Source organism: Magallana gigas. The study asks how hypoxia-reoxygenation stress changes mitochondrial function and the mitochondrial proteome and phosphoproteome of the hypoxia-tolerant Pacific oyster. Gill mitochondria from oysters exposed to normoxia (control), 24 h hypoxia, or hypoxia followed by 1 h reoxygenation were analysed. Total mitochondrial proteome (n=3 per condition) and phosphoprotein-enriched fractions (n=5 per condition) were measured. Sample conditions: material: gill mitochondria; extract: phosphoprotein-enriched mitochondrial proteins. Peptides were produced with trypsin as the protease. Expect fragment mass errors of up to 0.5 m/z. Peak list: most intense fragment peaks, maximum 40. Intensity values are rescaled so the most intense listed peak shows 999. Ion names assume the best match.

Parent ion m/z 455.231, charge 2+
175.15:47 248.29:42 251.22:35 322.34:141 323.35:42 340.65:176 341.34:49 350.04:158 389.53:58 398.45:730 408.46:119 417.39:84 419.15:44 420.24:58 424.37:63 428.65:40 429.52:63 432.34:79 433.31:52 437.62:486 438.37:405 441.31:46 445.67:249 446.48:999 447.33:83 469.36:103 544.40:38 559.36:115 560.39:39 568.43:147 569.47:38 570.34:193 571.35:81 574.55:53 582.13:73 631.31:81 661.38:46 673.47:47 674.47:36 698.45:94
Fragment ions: 175.15 -> y1, 322.34 -> y2 or b3-H2O, 350.04 -> y5^2, 398.45 -> y6^2, 424.37 -> b4-NH3, 441.31 -> b4, 446.48 -> precursor-H2O^2, 469.36 -> y3, 570.34 -> y4, 698.45 -> y5
Peptide matches:
#1 NPQTFFR (confidence 99%)
Modifications: none | Explained intensity: 47% | Residues the ladder does not order: none